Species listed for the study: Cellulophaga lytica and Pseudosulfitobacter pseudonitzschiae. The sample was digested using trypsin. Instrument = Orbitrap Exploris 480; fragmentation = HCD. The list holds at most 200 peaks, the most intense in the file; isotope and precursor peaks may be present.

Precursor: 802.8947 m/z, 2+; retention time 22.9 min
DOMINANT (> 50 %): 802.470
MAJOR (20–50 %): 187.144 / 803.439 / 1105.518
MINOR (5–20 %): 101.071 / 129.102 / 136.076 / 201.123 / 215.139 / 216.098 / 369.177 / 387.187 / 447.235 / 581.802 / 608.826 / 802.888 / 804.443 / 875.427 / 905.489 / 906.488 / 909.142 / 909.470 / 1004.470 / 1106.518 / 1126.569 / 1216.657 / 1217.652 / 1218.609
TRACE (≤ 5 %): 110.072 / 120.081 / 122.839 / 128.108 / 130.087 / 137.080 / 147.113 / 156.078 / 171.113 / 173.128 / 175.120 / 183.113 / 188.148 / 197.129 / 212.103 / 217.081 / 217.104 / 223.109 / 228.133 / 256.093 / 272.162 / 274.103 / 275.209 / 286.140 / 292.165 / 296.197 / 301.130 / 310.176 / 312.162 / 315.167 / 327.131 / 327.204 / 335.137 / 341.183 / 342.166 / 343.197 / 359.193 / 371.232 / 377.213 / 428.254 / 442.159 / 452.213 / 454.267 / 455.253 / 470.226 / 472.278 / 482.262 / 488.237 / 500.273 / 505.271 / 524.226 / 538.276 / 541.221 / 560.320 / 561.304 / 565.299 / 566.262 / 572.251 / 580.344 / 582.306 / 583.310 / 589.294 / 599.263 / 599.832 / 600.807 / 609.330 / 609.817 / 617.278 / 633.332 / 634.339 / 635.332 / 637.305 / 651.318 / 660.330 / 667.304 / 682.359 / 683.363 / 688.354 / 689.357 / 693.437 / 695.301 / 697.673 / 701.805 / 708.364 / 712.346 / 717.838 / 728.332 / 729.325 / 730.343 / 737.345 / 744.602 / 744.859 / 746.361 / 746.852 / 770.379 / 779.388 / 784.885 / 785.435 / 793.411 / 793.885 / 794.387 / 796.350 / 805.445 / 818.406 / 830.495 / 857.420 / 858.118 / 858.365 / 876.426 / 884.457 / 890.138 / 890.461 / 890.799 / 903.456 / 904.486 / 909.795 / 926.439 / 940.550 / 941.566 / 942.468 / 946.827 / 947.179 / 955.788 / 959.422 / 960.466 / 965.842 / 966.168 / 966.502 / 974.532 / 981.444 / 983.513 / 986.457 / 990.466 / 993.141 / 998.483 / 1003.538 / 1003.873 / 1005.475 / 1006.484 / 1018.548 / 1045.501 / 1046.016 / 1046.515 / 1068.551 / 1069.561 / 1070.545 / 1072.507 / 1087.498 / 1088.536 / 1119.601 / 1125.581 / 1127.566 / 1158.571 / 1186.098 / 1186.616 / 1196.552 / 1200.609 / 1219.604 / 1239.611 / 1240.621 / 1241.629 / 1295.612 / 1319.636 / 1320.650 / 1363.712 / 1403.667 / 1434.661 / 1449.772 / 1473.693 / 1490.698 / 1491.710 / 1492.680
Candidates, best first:
1) IGDTLTEGEELHYK	firm
Modifications: none | Monoisotopic mass: 1603.7730 Da | Explained intensity: 31% | Bond coverage: 13 of 13 | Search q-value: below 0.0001 | Order not fixed by the main ion series: none
Interpreted peaks:
1105.52  y9
875.43  y7
1004.47  y8
387.19  b4
1218.61  y10
129.10  y1-18
1106.52  y9 M+1
447.24  y3
136.08  immonium Y
369.18  b4-18
310.18  y2
147.11  y1
793.89  p-18(2+)
286.14  b3
274.10  internal GDT
560.32  y4
359.19  a4
472.28  a5
689.36  y5
876.43  y7 M+1
1219.60  y10 M+1
794.39  p-18(2+) M+1
500.27  b5
1005.48  y8 M+1
110.07  immonium H
746.36  y13(2+)
986.46  y8-18
171.11  b2
1491.71  y13
1319.64  y11
717.84  y12(2+)
651.32  y11-18(2+)
1087.50  y9-18
130.09  y1-17
737.35  y13-18(2+)
301.13  internal HY
482.26  b5-18
217.08  internal DT
256.09  internal GDT-18
660.33  y11(2+)
1295.61  b12
818.41  y6
292.17  y2-18
1320.65  y11 M+1
1473.69  y13-18
137.08  immonium Y M+1
712.35  b7-18
857.42  y7-18
1006.48  y8 M+2
Further peaks fit a co-eluting peptide: TIQPNDDVNKSQSSNDTFPTGMHIAAYKK, 4+, precursor 802.64. Ions: b2 215.14, y2 275.21, b3 343.20, y5 580.34, y7 830.50, y9 1018.55, y10 1119.60, y11 1216.66